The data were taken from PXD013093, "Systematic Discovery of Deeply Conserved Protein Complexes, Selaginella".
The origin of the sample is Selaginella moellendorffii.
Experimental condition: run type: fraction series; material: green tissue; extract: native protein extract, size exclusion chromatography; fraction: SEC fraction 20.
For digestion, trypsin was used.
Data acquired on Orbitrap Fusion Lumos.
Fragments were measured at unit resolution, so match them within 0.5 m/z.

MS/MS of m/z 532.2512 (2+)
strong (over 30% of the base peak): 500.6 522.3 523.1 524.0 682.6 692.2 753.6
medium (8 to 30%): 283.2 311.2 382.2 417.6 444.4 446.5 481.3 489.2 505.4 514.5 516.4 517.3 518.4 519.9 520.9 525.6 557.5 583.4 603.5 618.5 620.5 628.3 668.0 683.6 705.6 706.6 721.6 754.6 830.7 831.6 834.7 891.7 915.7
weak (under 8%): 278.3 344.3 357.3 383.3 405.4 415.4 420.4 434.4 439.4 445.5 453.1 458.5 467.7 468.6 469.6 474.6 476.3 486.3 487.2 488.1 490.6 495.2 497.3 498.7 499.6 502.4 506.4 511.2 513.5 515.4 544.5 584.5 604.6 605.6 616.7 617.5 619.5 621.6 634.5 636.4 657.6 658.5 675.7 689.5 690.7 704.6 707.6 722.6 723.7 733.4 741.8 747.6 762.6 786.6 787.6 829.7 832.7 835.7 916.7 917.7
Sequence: M(+15.99)YAVYAAMK [very high]
Formula: C48H74N10O13S2
Mass error: +0.0 ppm
Measured neutral mass: 1062.488 Da
Stretches of unproven order: M1-Y2, M8-K9
Fragment annotation: 278.3 y2; 283.2 a2; 311.2 b2; 382.2 b3; 383.3 b3 M+1; 420.4 y4; 481.3 b4; 523.1 precursor-H2O(2+); 583.4 y5; 584.5 y5 M+1; 682.6 y6; 753.6 y7; 754.6 y7 M+1; 786.6 b7